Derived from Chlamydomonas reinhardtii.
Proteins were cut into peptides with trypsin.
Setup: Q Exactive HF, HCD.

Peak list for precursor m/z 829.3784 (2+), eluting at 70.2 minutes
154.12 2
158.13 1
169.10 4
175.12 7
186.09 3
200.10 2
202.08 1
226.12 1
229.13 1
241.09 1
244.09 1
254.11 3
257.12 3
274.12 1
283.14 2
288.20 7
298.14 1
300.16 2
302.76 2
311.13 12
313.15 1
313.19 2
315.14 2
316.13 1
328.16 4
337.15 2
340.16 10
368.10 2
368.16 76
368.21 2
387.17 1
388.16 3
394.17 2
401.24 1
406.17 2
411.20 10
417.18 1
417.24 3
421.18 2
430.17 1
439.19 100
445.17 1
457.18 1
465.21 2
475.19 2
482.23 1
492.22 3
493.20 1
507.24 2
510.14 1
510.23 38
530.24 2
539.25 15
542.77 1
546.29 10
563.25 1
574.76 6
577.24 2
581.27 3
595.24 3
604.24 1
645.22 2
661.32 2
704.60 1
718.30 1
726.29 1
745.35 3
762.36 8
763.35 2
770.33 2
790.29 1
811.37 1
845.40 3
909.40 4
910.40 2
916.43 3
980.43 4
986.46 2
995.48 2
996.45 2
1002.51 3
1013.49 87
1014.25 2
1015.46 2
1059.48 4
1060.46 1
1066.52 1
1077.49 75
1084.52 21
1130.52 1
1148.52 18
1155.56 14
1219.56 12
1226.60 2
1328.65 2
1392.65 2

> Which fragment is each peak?
175.12 -> y1+ +R; 288.20 -> y2+ +L; 417.24 -> y3+ +E; 546.29 -> y4+ +E; 762.36 -> y6+ +TD; 909.40 -> y7+ +M[+15.9949]; 980.43 -> y8+ +A; 1077.49 -> y9+ +P; 539.25 -> y9++; 1148.52 -> y10+ +A; 574.76 -> y10++; 1219.56 -> y11+ +A; 254.11 -> b3+ +[-17.0265]-QAA; 311.13 -> b4+ +G; 368.16 -> b5+ +G; 439.19 -> b6+ +A; 510.23 -> b7+ +A; 581.27 -> b8+ +A; 845.40 -> y7-CH4SO+; 1013.49 -> y9-CH4SO+; 1059.48 -> y9-H2O+; 1060.46 -> y9-NH3+; 507.24 -> y9-CH4SO++; 530.24 -> y9-H2O++; 1084.52 -> y10-CH4SO+; 1130.52 -> y10-H2O+; 542.77 -> y10-CH4SO++; 1155.56 -> y11-CH4SO+; 1226.60 -> y12-CH4SO+; 421.18 -> b6-H2O+; 492.22 -> b7-H2O+; 493.20 -> b7-NH3+; 226.12 -> a3+; 283.14 -> a4+; 340.16 -> a5+; 411.20 -> a6+; 482.23 -> a7+; 169.10 -> int. AP; 186.09 -> int. AGG; 200.10 -> int. AAG; 257.12 -> int. AAGG; 316.13 -> int. PAM[+15.9949]; 387.17 -> int. APAM[+15.9949]

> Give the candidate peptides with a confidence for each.
[-17.0265]-QAAGGAAAPAM[+15.9949]TDEELR
Confidence: secure, 99%

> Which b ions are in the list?
b3, b4, b5, b6, b7 and b8.

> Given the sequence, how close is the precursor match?
The m/z calculates to 829.3780, so the error is +0.5 ppm.